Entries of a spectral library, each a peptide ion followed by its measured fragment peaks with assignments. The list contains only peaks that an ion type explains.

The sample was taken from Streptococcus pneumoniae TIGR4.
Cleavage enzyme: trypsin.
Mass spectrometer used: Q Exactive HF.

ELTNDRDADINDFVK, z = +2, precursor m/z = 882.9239
129.102   3848 <y1-H2O>; 130.086   5269 <y1-NH3>; 147.113   6479 <y1>; 215.138   4370 <a2>; 225.122   701 <b2-H2O>; 230.075   2067 <int. ND>; 235.107   1160 <int. DF-CO>; 243.133   1473 <b2>; 246.180   4326 <y2>; 263.102   737 <int. DF>
326.170   801 <b3-H2O>; 344.177   878 <b3>; 393.252   3213 <y3>; 458.198   801 <int. DRDA>; 508.271   1415 <y4>; 622.318   1016 <y5>; 678.291   822 <b12-NH3(2+)>; 686.793   732 <b12(2+)>; 729.347   848 <b6>; 735.405   2313 <y6>
844.374   1738 <b7>; 873.906   892 <precursor-H2O(2+)>; 1012.420   4285 <b9-H2O>; 1030.440   9258 <b9>; 1125.519   1249 <b10-H2O>; 1143.509   1965 <b10>; 1257.580   1140 <b11>; 1354.572   1703 <b12-H2O>; 1355.563   1813 <b12-NH3>; 1372.586   10000 <b12>
1519.644   2776 <b13>; 1618.738   1236 <b14>
Estimated probability: 0.99

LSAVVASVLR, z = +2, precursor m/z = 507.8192
72.081   2644 <Imm-V>; 86.097   8047 <Imm-L/I>; 131.081   340 <int. SA-CO>; 158.092   443 <y1-NH3>; 159.076   851 <int. SA>; 173.129   3640 <a2>; 175.119   3252 <y1>; 183.113   6528 <b2-H2O>; 199.144   486 <int. VV>; 201.123   2805 <b2>
240.134   1396 <int. SAV-H2O>; 254.150   9844 <b3-H2O>; 258.144   2700 <int. SAV>; 270.181   690 <int. AVV>; 271.177   1313 <y2-NH3>; 272.160   2644 <b3>; 288.201   658 <y2>; 343.234   2200 <a4>; 353.219   467 <b4-H2O>; 371.226   1101 <b4>
387.269   574 <y3>; 456.289   234 <y4-H2O>; 457.278   276 <y4-NH3>; 474.303   3755 <y4>; 528.310   428 <y5-NH3>; 545.340   8516 <y5>; 610.353   203 <b7-H2O>; 644.408   10000 <y6>; 743.478   2421 <y7>; 814.517   2781 <y8>
901.542   1627 <y9>
Estimated probability: 0.99

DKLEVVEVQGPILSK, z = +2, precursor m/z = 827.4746
129.103   10000 <y1-H2O>; 226.117   5464 <b2-H2O>; 234.142   6006 <y2>; 244.130   5396 <b2>; 339.202   5850 <b3-H2O>; 347.230   3228 <y3>; 357.210   5220 <b3>; 486.253   3708 <b4>; 557.361   4587 <y5>; 585.325   3696 <b5>
614.380   7817 <y6>; 725.414   3335 <y7-NH3>; 841.517   3357 <y8>; 970.540   5645 <y9>; 1069.624   7642 <y10>; 1168.691   4631 <y11>
Estimated probability: 0.99